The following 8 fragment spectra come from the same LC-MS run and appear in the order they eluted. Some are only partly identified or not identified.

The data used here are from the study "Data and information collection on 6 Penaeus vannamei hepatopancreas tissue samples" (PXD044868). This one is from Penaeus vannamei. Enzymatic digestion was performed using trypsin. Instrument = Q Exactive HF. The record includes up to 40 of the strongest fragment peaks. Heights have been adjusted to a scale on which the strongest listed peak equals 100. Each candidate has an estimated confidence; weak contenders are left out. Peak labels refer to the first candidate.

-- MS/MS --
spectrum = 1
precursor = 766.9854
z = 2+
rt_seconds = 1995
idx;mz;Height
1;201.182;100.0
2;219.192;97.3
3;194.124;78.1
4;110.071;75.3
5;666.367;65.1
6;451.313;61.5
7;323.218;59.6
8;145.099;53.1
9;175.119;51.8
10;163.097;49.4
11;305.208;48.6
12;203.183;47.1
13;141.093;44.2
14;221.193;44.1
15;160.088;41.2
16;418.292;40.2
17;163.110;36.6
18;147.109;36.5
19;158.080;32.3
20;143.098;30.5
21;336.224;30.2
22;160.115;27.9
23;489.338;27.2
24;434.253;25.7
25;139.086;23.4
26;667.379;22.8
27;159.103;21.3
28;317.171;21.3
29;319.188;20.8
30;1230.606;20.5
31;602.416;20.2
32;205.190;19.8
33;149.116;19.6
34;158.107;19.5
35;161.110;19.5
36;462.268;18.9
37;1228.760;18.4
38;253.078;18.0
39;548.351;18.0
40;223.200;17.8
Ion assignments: 451.313 = y1 +K(itraq8); 418.292 = b1 +(itraq8)-L; 489.338 = b2 +A; 602.416 = b3 +L; 110.071 = Imm-H
Candidate: (itraq8)-LALHTIEK(itraq8)
Reliability: very low
Neutral mass: 1531.956 Da

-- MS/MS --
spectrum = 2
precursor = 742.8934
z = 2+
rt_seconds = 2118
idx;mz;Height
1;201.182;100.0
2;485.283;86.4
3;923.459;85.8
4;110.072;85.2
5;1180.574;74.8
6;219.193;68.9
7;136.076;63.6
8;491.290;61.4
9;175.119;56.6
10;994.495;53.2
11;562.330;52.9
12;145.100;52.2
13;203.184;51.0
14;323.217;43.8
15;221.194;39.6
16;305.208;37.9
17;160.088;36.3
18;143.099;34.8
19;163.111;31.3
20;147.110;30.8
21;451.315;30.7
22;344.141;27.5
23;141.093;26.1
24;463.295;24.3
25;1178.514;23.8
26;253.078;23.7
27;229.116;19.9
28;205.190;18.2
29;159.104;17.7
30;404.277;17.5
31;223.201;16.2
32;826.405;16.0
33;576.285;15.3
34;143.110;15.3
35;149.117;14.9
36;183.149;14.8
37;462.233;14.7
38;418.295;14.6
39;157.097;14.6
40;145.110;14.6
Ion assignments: 485.283 = y5; 826.405 = y8 +PED; 923.459 = y9 +P; 462.233 = y9^2; 994.495 = y10 +A; 491.290 = b1 +(itraq8)-W; 562.330 = b2 +A; 463.295 = a1
Candidate: (itraq8)-WAPPEDGGVRP
Reliability: moderate
Neutral mass: 1483.772 Da

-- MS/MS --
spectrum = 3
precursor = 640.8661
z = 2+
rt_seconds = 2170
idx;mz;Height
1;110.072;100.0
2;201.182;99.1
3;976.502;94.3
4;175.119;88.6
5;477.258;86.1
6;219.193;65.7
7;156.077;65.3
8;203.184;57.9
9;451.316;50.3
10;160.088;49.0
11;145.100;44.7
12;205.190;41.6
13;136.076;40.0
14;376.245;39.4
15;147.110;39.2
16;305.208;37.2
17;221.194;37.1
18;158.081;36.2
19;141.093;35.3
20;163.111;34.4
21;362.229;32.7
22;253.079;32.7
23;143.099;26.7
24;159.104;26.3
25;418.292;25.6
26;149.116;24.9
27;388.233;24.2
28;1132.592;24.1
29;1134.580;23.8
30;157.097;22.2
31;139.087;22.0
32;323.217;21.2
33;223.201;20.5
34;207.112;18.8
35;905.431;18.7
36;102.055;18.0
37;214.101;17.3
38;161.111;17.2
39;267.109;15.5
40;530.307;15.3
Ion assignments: 175.119 = y1 +R; 530.307 = y4 +QNI; 362.229 = b1 +(itraq8)-G; 976.502 = b6-NH3; 102.055 = Imm-E
Candidate: (itraq8)-GFLEQNIR
Reliability: low
Not ruled out: (itraq8)-MAAC(cam)RVLR (very low)
Neutral mass: 1279.718 Da

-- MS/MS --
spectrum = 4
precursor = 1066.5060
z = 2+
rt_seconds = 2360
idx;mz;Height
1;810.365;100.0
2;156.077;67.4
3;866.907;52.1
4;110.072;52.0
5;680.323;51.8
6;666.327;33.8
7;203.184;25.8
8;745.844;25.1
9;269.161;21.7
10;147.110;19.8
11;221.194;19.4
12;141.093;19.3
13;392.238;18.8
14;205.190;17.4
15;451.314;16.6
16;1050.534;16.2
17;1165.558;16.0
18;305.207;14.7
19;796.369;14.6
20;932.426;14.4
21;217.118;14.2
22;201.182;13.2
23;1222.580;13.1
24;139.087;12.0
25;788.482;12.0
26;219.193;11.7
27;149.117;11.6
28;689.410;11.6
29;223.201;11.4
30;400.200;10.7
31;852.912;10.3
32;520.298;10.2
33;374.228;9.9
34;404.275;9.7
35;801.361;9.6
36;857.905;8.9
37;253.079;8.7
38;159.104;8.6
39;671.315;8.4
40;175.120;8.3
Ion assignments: 156.077 = y1 +H; 269.161 = y2 +L; 400.200 = y3 +M; 520.298 = b2 +(itraq8)-SQ; 1050.534 = b8; 1165.558 = b9 +D; 1222.580 = b10 +G; 680.323 = b11^2 +H; 745.844 = b12^2 +M; 810.365 = b13^2 +E; 866.907 = b14^2 +L; 932.426 = b15^2 +M; 671.315 = b11-H2O^2; 801.361 = b13-H2O^2; 857.905 = b14-H2O^2; 110.072 = Imm-H
Candidate: (itraq8)-SQGGTSLDDGHMELMLH
Reliability: very high
Formula: C81[13C]7H142N25[15N]O31S2; Backbone bonds with an ion: 10 of 16; Neutral mass: 2130.997 Da

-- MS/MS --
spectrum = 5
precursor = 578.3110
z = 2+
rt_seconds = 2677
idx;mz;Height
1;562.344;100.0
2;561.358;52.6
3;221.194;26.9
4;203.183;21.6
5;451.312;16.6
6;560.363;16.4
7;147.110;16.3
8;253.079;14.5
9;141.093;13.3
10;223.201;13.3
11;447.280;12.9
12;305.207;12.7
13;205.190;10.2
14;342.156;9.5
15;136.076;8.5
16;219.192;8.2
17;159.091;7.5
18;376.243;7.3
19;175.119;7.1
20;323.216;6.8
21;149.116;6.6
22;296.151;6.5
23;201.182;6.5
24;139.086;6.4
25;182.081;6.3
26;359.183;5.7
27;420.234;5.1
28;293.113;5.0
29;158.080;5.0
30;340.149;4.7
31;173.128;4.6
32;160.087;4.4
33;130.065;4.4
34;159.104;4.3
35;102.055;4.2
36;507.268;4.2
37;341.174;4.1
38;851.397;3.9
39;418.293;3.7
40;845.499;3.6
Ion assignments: 182.081 = y1 +Y; 376.243 = b1 +(itraq8)-A; 447.280 = b2 +A; 560.363 = b3 +I; 845.499 = b6 +LGD; 293.113 = y2-H2O; 102.055 = Imm-E; 136.076 = Imm-Y; 305.207 = cleaved tag
Candidate: (itraq8)-AAILGDEY
Reliability: moderate
Neutral mass: 1154.607 Da

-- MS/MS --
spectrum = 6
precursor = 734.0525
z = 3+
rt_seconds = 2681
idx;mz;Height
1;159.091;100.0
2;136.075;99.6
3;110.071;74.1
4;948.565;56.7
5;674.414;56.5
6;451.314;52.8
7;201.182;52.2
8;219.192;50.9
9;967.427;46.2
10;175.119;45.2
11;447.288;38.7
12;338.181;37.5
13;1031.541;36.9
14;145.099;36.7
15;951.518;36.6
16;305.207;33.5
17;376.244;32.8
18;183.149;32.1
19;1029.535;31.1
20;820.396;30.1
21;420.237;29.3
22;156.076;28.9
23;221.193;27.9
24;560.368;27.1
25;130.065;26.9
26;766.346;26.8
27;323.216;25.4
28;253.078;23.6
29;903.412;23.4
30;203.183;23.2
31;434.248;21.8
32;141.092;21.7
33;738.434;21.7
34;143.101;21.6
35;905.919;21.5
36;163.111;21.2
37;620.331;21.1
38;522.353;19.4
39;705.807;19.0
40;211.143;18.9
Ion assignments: 451.314 = y1 +K(itraq8); 522.353 = y2 +A; 738.434 = y4 +SE; 948.565 = y6 +PL; 420.237 = b1 +(itraq8)-N(deam); 820.396 = b5; 967.427 = b6 +M(ox); 159.091 = Imm-W
Candidate: (itraq8)-N(deam)GEVDM(ox)WVPLSEAK(itraq8)
Reliability: very high
Formula: C83[13C]14H154N22[15N]2O31S; Backbone bonds with an ion: 7 of 13; Neutral mass: 2199.136 Da

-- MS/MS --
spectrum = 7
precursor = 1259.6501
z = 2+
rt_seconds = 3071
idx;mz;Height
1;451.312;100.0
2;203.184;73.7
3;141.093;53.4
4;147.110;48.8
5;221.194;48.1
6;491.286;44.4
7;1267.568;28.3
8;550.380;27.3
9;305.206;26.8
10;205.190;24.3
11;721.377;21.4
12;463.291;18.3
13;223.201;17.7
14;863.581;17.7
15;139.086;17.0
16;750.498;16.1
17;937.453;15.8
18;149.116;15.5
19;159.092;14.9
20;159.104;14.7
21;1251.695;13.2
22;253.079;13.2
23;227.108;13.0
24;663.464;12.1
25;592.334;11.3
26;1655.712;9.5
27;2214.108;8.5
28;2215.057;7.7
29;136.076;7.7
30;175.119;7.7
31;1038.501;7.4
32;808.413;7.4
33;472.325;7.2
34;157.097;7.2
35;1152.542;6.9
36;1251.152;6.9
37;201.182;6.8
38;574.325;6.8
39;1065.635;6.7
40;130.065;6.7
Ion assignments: 451.312 = y1 +K(itraq8); 550.380 = y2 +V; 663.464 = y3 +L; 750.498 = y4 +S; 863.581 = y5 +L; 1065.635 = y7 +SD; 1251.695 = y8 +W; 491.286 = b1 +(itraq8)-W; 592.334 = b2 +T; 721.377 = b3 +E; 808.413 = b4 +S; 937.453 = b5 +E; 1038.501 = b6 +T; 1152.542 = b7 +N; 1267.568 = b8 +D; 1655.712 = b11 +WSD; 574.325 = b2-H2O; 463.291 = a1; 159.092 = Imm-W
Candidate: (itraq8)-WTESETNDWSDLSLVK(itraq8)
Reliability: very high
Formula: C98[13C]14H172N26[15N]2O37; Backbone bonds with an ion: 14 of 15; Neutral mass: 2517.286 Da

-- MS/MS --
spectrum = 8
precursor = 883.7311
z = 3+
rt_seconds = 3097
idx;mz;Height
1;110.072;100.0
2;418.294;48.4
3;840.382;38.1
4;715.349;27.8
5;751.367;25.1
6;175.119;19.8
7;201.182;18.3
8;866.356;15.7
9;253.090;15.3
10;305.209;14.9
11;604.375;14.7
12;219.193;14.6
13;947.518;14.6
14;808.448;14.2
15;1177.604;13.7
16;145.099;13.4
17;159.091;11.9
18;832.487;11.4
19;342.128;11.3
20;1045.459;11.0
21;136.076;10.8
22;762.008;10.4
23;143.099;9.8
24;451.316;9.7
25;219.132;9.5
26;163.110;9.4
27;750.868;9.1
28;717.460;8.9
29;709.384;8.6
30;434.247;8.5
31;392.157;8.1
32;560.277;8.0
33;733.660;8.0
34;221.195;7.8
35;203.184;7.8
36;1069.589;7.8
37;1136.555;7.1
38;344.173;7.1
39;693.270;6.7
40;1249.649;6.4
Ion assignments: 219.132 = y2 +SL; 560.277 = y5 +HGF; 418.294 = b1 +(itraq8)-L; 604.375 = b2 +W; 717.460 = b3 +L; 832.487 = b4 +D; 947.518 = b5 +D; 1177.604 = b7 +TE; 715.349 = b9^2 +HD; 1045.459 = b15^2; 110.072 = Imm-H; 159.091 = Imm-W
Candidate: (itraq8)-LWLDDTEHDMNQGDDHGFSL
Reliability: high
Formula: C107[13C]7H165N30[15N]O40S; Backbone bonds with an ion: 9 of 19; Neutral mass: 2648.171 Da